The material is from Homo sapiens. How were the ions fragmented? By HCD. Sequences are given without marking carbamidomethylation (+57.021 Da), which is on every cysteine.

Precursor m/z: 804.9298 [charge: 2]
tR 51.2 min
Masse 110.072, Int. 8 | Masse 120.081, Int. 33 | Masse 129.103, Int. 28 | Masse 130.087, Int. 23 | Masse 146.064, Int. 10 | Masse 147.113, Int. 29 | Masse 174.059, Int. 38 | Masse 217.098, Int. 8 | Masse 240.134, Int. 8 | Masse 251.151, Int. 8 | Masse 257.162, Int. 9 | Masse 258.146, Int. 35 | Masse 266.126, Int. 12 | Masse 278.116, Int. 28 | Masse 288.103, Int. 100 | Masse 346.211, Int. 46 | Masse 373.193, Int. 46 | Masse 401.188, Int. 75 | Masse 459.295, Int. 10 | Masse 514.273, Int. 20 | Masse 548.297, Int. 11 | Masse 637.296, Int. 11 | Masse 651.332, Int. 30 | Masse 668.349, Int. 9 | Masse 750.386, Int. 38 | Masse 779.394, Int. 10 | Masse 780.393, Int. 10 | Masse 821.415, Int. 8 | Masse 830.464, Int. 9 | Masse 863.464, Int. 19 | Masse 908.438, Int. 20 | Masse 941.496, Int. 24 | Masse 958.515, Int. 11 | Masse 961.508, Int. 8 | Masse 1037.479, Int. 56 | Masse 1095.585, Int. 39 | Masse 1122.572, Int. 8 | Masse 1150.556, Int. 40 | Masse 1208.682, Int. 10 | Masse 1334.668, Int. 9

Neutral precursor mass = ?
It is 1607.845 Da, since (m/z − 1.00728) × 2 gives that value.

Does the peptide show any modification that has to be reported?
Yes, it is modified: acetylation on the N-terminus.

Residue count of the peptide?
A total of 13 residues.

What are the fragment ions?
110.07	Imm-H
129.10	y1-H2O
130.09	y1-NH3
146.06	a1
147.11	y1
174.06	b1
251.15	int(LH)
257.16	y2-H2O
258.15	y2-NH3
266.13	int(HQ)
288.10	b2
346.21	y3
373.19	a3
401.19	b3
459.30	y4
514.27	b4
548.30	y9^2+
651.33	b5
779.39	b6
830.46	y7
908.44	b7
941.50	y8-NH3
1037.48	b8
1095.59	y9
1122.57	a9
1150.56	b9
1208.68	y10

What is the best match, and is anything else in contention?
[Acetyl]-MNILHQEELIAQK
Certainty: 99%
Alternative assignments: nothing close

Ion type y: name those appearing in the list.
y1, y3, y4, y7, y9 and y10.